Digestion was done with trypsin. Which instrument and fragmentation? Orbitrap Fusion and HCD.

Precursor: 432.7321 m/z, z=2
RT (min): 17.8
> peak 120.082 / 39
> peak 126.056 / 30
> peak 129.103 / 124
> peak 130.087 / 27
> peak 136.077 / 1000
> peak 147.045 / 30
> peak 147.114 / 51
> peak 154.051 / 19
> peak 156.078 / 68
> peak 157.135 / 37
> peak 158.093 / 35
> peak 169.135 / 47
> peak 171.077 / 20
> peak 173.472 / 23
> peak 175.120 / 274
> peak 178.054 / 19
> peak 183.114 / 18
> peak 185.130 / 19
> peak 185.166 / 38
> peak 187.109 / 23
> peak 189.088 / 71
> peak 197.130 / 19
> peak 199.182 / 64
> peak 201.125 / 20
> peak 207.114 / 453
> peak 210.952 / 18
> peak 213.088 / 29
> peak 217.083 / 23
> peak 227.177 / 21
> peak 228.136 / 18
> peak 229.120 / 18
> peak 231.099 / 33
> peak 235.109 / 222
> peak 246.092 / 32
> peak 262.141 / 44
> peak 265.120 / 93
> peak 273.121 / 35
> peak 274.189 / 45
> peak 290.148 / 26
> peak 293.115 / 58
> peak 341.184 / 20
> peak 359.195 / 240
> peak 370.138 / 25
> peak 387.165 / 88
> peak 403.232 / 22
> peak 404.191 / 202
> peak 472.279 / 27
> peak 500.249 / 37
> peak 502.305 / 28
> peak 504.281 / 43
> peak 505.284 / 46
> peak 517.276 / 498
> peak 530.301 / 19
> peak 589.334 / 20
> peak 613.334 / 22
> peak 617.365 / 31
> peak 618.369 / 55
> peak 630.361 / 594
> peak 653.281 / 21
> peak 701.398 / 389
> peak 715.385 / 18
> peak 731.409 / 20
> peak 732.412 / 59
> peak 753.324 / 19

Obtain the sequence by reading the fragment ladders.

Precursor m/z = 432.7321, charge = 2+, neutral mass = 863.450 Da.

y series read C-terminus first; origin at water plus a proton (19.018):
y1 175.120: +156.102 = R
y2 290.148: +115.028 = D
y3 404.191: +114.043 = N
y4 517.276: +113.085 = L/I
y5 630.361: +113.085 = L/I
y6 701.398: +71.037 = A
From the last y ion to the intact peptide (MH+): 163.06 = Y

Sequence matched: YAIINDR (theoretical mass 863.450 Da). The mass differences alone cannot distinguish L from I.

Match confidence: near certain, 99%
Annotation: immonium Y = 136.077, int. AI-28 = 157.135, y1-17 = 158.093, y1 = 175.120, int. AI = 185.130, int. II-28 = 199.182, a2 = 207.114, int. II = 227.177, int. IN = 228.136, b2 = 235.109, y2-17 = 273.121, y2 = 290.148, y3-17 = 387.165, y3 = 404.191, y4-17 = 500.249, y4 = 517.276, y5-17 = 613.334, y5 = 630.361, y6 = 701.398